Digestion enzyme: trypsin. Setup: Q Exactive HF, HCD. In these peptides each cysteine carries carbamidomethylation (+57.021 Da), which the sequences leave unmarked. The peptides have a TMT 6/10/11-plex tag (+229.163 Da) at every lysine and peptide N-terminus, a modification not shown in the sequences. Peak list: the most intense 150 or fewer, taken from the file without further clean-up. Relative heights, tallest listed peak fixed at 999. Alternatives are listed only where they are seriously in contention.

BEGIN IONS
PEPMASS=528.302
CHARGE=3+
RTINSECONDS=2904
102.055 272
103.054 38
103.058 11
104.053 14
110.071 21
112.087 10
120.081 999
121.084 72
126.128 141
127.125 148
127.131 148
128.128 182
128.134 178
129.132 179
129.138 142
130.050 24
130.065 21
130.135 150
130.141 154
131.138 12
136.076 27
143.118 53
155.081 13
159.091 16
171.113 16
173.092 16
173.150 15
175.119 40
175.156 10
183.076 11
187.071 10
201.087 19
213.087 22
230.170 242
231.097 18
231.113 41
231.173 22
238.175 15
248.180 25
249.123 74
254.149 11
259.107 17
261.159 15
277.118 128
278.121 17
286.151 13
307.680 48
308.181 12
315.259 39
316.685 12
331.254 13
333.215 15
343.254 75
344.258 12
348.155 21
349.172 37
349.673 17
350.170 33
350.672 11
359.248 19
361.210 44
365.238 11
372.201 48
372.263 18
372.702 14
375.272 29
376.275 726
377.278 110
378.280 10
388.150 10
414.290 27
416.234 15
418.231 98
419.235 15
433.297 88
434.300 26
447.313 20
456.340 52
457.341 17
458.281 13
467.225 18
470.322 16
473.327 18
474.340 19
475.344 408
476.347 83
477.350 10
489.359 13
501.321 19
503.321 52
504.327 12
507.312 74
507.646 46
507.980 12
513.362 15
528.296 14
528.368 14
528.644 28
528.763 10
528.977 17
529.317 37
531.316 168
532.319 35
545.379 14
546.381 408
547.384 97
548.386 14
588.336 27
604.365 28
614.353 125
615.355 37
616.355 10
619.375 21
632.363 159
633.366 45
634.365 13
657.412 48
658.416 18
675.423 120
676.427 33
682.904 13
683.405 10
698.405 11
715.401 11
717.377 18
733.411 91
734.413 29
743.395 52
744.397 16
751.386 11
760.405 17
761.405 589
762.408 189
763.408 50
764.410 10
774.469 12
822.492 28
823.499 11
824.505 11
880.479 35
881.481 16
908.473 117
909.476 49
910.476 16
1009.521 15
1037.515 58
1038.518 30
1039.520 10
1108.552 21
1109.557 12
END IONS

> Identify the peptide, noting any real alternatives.
MGLTEFQ(deam)AVK
Confidence: 99%

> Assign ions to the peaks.
E immonium = 102.06, E immonium+i = 103.06, M immonium = 104.05, F immonium = 120.08, F immonium+i = 121.08, reporter = 126.13, reporter = 127.13, reporter = 127.13, reporter = 128.13, reporter = 128.13, reporter = 129.13, reporter = 129.14, reporter = 130.14, reporter = 130.14, reporter = 131.14, int GL-CO = 143.12, int GL = 171.11, int Q(deam)A-CO = 173.09, int Q(deam)A = 201.09, int TE-H2O = 213.09, whole tag = 230.17, int TE = 231.10, whole tag+i = 231.17, y2(2+) = 238.18, int EF-CO = 249.12, int EF-H2O = 259.11, int EF = 277.12, int EF+i = 278.12, a1 = 333.22, int FQ(deam)A = 348.16, y1-NH3 = 359.25, b1 = 361.21, y1 = 376.28, y1+i = 377.28, y1+2i = 378.28, b2 = 418.23, b2+i = 419.24, y2 = 475.34, y2+i = 476.35, y2+2i = 477.35, a3 = 503.32, a3+i = 504.33, y3-H2O = 528.37, b3 = 531.32, b3+i = 532.32, y3 = 546.38, y3+i = 547.38, y3+2i = 548.39, a4 = 604.37, b4-H2O = 614.35, b4-H2O+i = 615.36, b4-H2O+2i = 616.36, b4 = 632.36, b4+i = 633.37, b4+2i = 634.37, y4-H2O = 657.41, y4-H2O+i = 658.42, y4 = 675.42, y4+i = 676.43, a5 = 733.41, a5+i = 734.41, b5-H2O = 743.40, b5-H2O+i = 744.40, b5 = 761.41, b5+i = 762.41, b5+2i = 763.41, b5+3i = 764.41, y5 = 822.49, y5+i = 823.50, y5+2i = 824.51, a6 = 880.48, a6+i = 881.48, b6 = 908.47, b6+i = 909.48, b6+2i = 910.48, a7 = 1009.52, b7 = 1037.52, b7+i = 1038.52, b7+2i = 1039.52, b8 = 1108.55, b8+i = 1109.56

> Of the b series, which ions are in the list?
b1, b2, b3, b4, b5, b6, b7 and b8.

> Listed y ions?
y1, y2, y3, y4 and y5.

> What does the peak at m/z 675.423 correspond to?
The ion y4 accounts for m/z 675.423: the last 4 residues (QAVK), charge 1+.

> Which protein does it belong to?
Arginine kinase (Q9NH48), residues 331 to 340.